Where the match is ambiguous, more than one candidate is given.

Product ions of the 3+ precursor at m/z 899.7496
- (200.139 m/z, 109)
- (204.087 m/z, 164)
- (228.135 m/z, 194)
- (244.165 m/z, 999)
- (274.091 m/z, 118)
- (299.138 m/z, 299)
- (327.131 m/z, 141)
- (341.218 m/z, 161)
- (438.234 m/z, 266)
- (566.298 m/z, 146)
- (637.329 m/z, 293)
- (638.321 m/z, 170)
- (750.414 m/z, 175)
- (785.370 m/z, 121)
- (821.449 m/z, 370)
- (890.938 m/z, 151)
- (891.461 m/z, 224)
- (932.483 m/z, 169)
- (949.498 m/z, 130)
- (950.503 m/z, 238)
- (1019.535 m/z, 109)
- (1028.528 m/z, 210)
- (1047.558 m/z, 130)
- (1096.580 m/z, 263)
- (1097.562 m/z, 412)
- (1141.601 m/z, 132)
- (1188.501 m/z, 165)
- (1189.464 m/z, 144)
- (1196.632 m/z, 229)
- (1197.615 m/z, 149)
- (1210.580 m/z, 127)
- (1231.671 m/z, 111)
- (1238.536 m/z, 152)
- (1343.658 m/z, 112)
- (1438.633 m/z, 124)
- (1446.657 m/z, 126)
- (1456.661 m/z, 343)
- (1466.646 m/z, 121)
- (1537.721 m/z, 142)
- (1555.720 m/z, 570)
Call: YYGGGYGSTQATFM[+15.9949]VFQ[+0.9840]ALAQYQK via the M+1 peak
Reliability: 90%
Neutral mass: 2696.227 Da (M+1 peak)
Marked peaks: a2+ = 299.138, b2+ = 327.131, y3+ = 438.234, y4+ = 566.298, y5+ = 637.329, y6+ = 750.414, y7+ = 821.449, y8+ = 950.503, y9+ = 1097.562, b12-H2O+ = 1188.501, b12-NH3+ = 1189.464, y10+ = 1196.632, y11+ = 1343.658

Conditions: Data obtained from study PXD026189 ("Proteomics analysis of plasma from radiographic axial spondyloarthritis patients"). The sample was prepared from Homo sapiens. Recorded for this sample: material: depleted plasma; treatment: adalimumab; clinical group: axial spondyloarthritis, non-responder. Protease: trypsin. The data come from Q Exactive HF.